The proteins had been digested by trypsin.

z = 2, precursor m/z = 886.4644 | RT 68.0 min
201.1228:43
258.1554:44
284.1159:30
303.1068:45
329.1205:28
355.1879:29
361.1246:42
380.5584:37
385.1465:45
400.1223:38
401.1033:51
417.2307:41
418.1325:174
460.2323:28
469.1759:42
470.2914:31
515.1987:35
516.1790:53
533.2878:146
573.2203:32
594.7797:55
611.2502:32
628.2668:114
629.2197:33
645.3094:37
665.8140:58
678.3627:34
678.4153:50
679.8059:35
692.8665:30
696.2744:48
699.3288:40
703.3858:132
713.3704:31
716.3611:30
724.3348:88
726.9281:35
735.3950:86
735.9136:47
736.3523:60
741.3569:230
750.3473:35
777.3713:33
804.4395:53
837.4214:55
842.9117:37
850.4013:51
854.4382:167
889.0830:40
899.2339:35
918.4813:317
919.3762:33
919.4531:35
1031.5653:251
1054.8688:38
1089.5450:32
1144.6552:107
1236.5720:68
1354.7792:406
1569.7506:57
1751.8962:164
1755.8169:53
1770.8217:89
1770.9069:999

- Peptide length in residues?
  Residues: 17.

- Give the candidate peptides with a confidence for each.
    GNMDPLIINTGIGSLEK (prob. 98%)

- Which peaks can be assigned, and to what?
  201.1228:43 SL internal
258.1554:44 unassigned
284.1159:30 unassigned
303.1068:45 b3
329.1205:28 unassigned
355.1879:29 unassigned
361.1246:42 unassigned
380.5584:37 unassigned
385.1465:45 unassigned
400.1223:38 b4-18
401.1033:51 b4-17
417.2307:41 unassigned
418.1325:174 b4
460.2323:28 unassigned
469.1759:42 unassigned
470.2914:31 unassigned
515.1987:35 b5
516.1790:53 unassigned
533.2878:146 y5
573.2203:32 unassigned
594.7797:55 unassigned
611.2502:32 b6-17
628.2668:114 b6
629.2197:33 unassigned
645.3094:37 unassigned
665.8140:58 unassigned
678.3627:34 unassigned
678.4153:50 unassigned
679.8059:35 unassigned
692.8665:30 unassigned
696.2744:48 unassigned
699.3288:40 unassigned
703.3858:132 y7
713.3704:31 unassigned
716.3611:30 unassigned
724.3348:88 b7-17
726.9281:35 unassigned
735.3950:86 y14^2
735.9136:47 unassigned
736.3523:60 unassigned
741.3569:230 b7
750.3473:35 unassigned
777.3713:33 unassigned
804.4395:53 y8
837.4214:55 b8-17
842.9117:37 unassigned
850.4013:51 unassigned
854.4382:167 b8
889.0830:40 unassigned
899.2339:35 unassigned
918.4813:317 y9
919.3762:33 unassigned
919.4531:35 unassigned
1031.5653:251 y10
1054.8688:38 unassigned
1089.5450:32 unassigned
1144.6552:107 y11
1236.5720:68 unassigned
1354.7792:406 y13
1569.7506:57 unassigned
1751.8962:164 unassigned
1755.8169:53 unassigned
1770.8217:89 unassigned
1770.9069:999 unassigned